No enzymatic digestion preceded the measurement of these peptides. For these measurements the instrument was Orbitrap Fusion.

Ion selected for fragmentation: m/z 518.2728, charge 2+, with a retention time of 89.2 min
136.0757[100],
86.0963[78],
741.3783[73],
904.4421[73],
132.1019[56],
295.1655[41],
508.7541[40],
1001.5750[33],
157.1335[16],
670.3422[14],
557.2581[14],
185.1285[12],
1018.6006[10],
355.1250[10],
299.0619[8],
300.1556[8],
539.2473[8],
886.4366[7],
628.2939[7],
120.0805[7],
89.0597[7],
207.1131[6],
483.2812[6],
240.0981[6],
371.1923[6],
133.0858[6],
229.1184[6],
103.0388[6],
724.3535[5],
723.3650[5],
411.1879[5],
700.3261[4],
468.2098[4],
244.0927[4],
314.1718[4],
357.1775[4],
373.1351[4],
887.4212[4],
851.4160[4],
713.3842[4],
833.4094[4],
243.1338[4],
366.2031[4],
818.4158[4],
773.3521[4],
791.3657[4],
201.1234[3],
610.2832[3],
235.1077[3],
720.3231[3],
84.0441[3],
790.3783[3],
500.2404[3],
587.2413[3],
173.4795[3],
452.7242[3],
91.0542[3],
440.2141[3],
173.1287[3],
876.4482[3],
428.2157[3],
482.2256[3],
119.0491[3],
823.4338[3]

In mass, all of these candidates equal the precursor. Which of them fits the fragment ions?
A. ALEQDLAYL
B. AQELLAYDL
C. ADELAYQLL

Choice A, ALEQDLAYL.

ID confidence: 0.99
Ions assigned: 84.0441 imm(E-H2O), 86.0963 imm(L/I), 132.1019 y1, 136.0757 imm(Y), 157.1335 a2, 185.1285 b2, 201.1234 int. DL-CO, 207.1131 int. AY-CO, 229.1184 int. DL, 235.1077 int. AY, 243.1338 int. LE, 244.0927 int. QD, 295.1655 y2, 300.1556 int. DLA, 314.1718 b3, 355.1250 int. EQD-H2O, 357.1775 int. QDL, 366.2031 y3, 371.1923 int. LEQ, 373.1351 int. EQD, 428.2157 int. QDLA, 539.2473 b5-H2O, 557.2581 b5, 670.3422 b6, 713.3842 a7, 723.3650 b7-H2O, 724.3535 b7-NH3, 741.3783 b7, 833.4094 y7-H2O, 851.4160 y7, 876.4482 a8, 886.4366 b8-H2O, 887.4212 b8-NH3, 904.4421 b8